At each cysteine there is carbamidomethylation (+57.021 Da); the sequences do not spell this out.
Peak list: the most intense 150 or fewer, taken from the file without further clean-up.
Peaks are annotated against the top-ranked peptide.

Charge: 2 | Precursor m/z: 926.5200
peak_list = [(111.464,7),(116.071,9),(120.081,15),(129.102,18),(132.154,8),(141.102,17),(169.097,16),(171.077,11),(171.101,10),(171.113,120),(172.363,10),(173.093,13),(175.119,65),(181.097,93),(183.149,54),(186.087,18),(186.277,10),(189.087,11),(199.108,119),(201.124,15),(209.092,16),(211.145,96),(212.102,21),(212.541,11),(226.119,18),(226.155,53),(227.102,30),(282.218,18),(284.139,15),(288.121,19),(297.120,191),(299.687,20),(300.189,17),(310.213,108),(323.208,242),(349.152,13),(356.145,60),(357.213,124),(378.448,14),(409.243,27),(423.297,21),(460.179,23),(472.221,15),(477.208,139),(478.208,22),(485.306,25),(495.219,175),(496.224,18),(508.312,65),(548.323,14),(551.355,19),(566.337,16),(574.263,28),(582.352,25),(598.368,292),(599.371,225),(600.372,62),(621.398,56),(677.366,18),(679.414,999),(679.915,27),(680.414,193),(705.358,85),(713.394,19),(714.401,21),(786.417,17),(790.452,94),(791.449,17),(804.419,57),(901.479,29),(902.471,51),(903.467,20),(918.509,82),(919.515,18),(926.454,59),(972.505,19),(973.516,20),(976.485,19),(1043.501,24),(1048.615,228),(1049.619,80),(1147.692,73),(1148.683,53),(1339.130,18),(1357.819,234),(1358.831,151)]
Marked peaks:
357.213,y4
485.306,y5 +K
582.352,y6 +P
679.414,y7 +P
1048.615,y10 +IQQ
1147.692,y11 +V
1357.819,y13 +PL
297.120,b3 +(pyro)-QGQ
495.219,b5 +PT
705.358,b7 +PL
804.419,b8 +V
790.452,y8-17
918.509,y9-17
477.208,b5-18
574.263,b6-18
786.417,b8-18
677.366,a7
171.113,int. PT-28
181.097,int. PT-18
183.149,int. PL-28
186.087,int. GQ
199.108,int. PT
211.145,int. PL
226.119,int. QP
226.155,int. PK
310.213,int. PLV
323.208,int. PPK
409.243,int. PTPL
423.297,int. PLVI
508.312,int. PTPLV
548.323,int. PPKPGA
551.355,int. PLVIQ
621.398,int. PTPLVI
478.208,b5-18 iso1
496.224,b5 iso1
680.414,y7 iso1
791.449,y8-17 iso1
919.515,y9-17 iso1
1049.619,y10 iso1
1358.831,y13 iso1
Peptide: (pyro)-QGQPTPLVIQQPPKPGAL, 90%
Formula: C85H138N22O24
Monoisotopic mass: 1851.0254 Da
Explained intensity: 74%
From protein: Transcription initiation factor TFIID subunit 4 (TAF4, O00268)
Location: 735-752
Residues whose order the peaks leave open: Q1-Q3, P4-T5, P6-L7, I9-Q11, P15-L18

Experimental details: The sample derives from Homo sapiens. Note that fragmentation was by HCD.